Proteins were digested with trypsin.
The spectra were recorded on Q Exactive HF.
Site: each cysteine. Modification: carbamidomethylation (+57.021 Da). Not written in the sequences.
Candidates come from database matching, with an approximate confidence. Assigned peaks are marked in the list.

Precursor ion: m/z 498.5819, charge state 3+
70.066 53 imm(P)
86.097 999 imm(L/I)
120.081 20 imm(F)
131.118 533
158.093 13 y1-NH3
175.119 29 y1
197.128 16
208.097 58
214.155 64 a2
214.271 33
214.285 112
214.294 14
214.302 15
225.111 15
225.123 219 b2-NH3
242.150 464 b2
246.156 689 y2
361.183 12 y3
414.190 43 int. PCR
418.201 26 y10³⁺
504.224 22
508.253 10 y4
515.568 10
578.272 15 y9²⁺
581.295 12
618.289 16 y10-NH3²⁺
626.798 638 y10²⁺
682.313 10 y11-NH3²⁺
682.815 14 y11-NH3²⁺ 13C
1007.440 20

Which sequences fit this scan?
LQPCRPSFFDAR
Probability correct: 0.99